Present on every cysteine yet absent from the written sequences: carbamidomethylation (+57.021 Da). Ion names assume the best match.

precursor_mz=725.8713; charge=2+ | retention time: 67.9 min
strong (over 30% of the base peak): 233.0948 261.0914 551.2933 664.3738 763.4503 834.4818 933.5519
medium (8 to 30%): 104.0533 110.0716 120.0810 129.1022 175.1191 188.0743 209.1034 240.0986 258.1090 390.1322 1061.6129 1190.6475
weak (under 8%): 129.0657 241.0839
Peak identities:
y1 +R 175.1191
y5 551.2933
y6 +I 664.3738
y7 +V 763.4503
y8 +A 834.4818
y9 +V 933.5519
y10 +Q 1061.6129
y11 +E 1190.6475
b2 +ME 261.0914
b3 +E 390.1322
a2 233.0948
internal-AG 129.0657
internal-EQ-18 240.0986
internal-EQ 258.1090
M immonium 104.0533
F immonium 120.0810
Proposed peptides: {"MEEQVAVIFAGTR": "high"}
Modified residues: none
Calculated mass: 1449.7286 Da
Precursor mass error: -0.4 ppm
Intensity explained: 86%
Precursor neutral mass: 1449.728 Da
Residues whose order the peaks leave open: M1-E2, F9-T12

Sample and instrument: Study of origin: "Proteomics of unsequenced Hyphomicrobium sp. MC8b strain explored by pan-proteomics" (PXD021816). Sample origin: Hyphomicrobium sp. MC8b. Sample details: strain: MC8b; material: cells; medium: mineral minimal medium; time: exponential phase; genome: PRJEB40967. Peptides were generated by digestion with trypsin. What were the spectra measured on? Q Exactive HF.